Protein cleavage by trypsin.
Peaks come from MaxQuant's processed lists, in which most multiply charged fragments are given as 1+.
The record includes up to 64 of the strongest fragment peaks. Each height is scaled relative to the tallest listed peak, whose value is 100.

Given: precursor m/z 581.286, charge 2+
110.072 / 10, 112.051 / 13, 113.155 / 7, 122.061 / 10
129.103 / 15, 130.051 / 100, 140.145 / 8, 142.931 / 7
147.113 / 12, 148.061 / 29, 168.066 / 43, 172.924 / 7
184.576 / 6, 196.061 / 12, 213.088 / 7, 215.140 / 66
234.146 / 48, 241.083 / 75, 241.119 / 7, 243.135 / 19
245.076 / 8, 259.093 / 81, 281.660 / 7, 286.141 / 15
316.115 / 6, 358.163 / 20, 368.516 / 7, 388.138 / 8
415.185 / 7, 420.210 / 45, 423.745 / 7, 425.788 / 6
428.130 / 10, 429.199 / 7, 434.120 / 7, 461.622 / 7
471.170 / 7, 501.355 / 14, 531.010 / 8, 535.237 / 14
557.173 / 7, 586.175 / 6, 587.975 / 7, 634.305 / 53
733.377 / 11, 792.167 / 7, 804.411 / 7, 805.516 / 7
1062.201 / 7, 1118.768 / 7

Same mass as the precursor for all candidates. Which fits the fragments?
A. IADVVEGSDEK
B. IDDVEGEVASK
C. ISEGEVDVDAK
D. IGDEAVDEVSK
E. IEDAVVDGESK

The answer is E.

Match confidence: confident
What each peak is:
  129.103 y1-H2O
  147.113 y1
  215.140 a2
  234.146 y2
  243.135 b2
  286.141 int(DAV)
  316.115 int(EDA)
  358.163 b3
  415.185 int(EDAV)
  420.210 y4
  429.199 b4
  535.237 y5
  634.305 y6
  733.377 y7
  804.411 y8